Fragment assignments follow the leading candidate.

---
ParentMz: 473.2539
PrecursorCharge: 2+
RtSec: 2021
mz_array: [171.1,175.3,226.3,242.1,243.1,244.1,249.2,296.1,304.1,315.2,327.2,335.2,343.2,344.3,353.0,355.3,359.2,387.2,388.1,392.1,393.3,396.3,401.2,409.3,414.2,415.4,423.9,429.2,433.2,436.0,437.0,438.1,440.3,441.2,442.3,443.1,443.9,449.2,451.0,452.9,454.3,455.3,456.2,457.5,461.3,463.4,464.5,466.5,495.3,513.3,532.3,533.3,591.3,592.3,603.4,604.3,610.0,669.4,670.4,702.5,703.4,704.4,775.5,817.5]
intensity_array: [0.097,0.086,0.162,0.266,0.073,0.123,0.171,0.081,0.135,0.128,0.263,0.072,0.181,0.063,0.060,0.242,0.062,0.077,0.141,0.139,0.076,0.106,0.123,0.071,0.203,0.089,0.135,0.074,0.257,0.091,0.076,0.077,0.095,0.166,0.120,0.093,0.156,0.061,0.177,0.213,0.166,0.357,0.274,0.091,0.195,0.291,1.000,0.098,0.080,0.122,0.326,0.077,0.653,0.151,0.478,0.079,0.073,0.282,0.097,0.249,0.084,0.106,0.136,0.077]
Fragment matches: {"175.3": "y1", "304.1": "y2", "433.2": "y3", "532.3": "y4", "603.4": "y5", "702.5": "y6", "401.2": "y7(2+)", "244.1": "b3", "343.2": "b4", "414.2": "b5", "513.3": "b6", "226.3": "b3-H2O", "396.3": "b5-H2O", "495.3": "b6-H2O", "464.5": "precursor-H2O(2+)", "533.3": "y4 isotope", "604.3": "y5 isotope", "703.4": "y6 isotope"}
Sequence: GSVVAVEER
Certainty: 0.99
Elemental formula: C39H68N12O15
Matched intensity: 36%
Bonds covered: 7 of 8
Precursor neutral mass: 944.493 Da

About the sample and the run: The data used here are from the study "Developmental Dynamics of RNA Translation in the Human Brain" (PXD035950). Sample origin: Homo sapiens. Experimental condition: material: neurons. Cleaved with trypsin. The instrument was LTQ Orbitrap Velos, and the fragmentation method was CID. Fragments were measured at unit resolution, so match them within 0.5 m/z.